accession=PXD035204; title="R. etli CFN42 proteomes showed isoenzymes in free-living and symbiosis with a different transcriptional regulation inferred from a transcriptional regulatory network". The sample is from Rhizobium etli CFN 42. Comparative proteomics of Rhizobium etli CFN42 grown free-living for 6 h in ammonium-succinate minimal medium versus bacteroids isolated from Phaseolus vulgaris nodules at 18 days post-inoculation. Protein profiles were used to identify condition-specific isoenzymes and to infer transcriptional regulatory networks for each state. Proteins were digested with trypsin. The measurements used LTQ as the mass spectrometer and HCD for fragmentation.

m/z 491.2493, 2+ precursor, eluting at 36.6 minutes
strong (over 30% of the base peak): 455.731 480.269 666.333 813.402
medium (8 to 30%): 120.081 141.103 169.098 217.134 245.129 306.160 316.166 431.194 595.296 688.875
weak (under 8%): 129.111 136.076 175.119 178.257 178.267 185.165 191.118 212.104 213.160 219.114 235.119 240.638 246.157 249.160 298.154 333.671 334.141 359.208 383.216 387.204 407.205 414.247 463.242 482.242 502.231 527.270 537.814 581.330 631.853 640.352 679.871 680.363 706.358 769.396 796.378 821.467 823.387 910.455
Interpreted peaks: imm(F) = 120.081 | a2 = 141.103 | b2 = 169.098 | y1 = 175.119 | internal FA-28 = 191.118 | internal PF-28 = 217.134 | internal FA = 219.114 | internal PH = 235.119 | y4(2+) = 240.638 | internal PF = 245.129 | y2 = 246.157 | y5(2+) = 298.154 | b3 = 316.166 | y6(2+) = 333.671 | internal FAD = 334.141 | a4 = 359.208 | y3 = 383.216 | b4 = 387.204 | y7(2+) = 407.205 | internal PFAD = 431.194 | y8(2+) = 455.731 | y4-17 = 463.242 | y4 = 480.269 | precursor-18(2+) = 482.242 | b5 = 502.231 | y5 = 595.296 | y6 = 666.333 | y7-17 = 796.378 | y7 = 813.402 | y8 = 910.455
Proposed peptide: APFADPHAR
How sure: 0.99
Mods: none
Formula: C44H64N14O12
Bond coverage: 8 of 8
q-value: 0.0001
Protein: L-ribulokinase protein (rtlK, Q2K6L9)
Neutral mass: 980.484 Da